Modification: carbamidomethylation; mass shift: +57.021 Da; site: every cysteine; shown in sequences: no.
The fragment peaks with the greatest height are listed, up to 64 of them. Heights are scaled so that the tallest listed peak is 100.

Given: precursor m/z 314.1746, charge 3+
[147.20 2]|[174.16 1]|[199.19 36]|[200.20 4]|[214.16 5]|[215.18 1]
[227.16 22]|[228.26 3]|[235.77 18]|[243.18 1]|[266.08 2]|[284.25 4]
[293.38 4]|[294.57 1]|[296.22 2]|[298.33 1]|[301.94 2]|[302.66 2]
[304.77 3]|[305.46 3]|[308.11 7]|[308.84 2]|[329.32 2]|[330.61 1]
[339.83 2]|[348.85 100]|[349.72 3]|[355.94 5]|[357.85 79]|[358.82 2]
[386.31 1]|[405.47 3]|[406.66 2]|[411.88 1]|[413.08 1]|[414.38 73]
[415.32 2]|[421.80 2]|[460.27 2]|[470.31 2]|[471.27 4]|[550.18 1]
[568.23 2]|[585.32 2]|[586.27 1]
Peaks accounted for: y4(2+) = 235.77 | y5 +D = 585.32 | y5(2+) = 293.38 | y6(2+) +E = 357.85 | y7(2+) +I = 414.38 | b2 +LI = 227.16 | b4 +ED = 471.27 | y6-18(2+) = 348.85 | a2 = 199.19
Assignment: LIEDSVHK - 99%
Modified residues: none
Molecular formula: C41H69N11O14
Monoisotopic mass: 939.5025 Da
Mass error: -0.6 ppm
Share of listed intensity explained: 81%
Order not fixed by the main ion series: S5-K8

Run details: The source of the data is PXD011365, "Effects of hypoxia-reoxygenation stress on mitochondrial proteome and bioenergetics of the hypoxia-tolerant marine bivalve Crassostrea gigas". In terms of species, the sample is from Magallana gigas. Recorded for this sample: material: gill mitochondria; extract: phosphoprotein-enriched mitochondrial proteins. Cleavage enzyme: trypsin. Ion dissociation was performed by CID. Fragment m/z values are accurate only to about 0.5.